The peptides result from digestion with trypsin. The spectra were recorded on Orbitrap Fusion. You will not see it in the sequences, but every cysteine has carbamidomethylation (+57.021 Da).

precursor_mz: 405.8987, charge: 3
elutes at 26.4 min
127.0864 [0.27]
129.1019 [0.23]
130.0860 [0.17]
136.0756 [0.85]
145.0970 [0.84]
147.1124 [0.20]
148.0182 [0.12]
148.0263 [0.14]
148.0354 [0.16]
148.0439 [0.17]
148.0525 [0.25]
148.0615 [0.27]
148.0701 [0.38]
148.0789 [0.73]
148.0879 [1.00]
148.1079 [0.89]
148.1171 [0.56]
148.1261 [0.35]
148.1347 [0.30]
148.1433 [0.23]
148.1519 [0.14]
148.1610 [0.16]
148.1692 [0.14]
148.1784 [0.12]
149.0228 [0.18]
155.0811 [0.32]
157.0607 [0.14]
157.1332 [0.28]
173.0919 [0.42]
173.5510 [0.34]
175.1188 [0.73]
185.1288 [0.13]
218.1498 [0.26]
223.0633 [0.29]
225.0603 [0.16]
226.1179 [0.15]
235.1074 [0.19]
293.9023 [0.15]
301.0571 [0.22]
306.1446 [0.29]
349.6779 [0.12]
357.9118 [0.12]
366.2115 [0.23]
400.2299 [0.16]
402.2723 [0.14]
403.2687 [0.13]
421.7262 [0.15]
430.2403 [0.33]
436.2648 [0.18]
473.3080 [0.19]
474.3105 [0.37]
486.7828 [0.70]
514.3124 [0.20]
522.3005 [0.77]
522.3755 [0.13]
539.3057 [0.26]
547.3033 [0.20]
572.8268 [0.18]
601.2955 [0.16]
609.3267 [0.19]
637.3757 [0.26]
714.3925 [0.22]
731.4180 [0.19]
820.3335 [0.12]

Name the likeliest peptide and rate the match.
{"ATALQAESLRR": "near certain"}

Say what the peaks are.
145.0970 (a2), 522.3005 (y9^2+), 175.1188 (y1), 486.7828 (y8^2+), 173.0919 (b2), 430.2403 (y7^2+), 155.0811 (b2-H2O), 366.2115 (y6^2+), 714.3925 (y6-NH3), 514.3124 (y4-NH3), 731.4180 (y6), 572.8268 (y10^2+), 226.1179 (b3-H2O), 421.7262 (y7-NH3^2+)

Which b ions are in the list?
b2.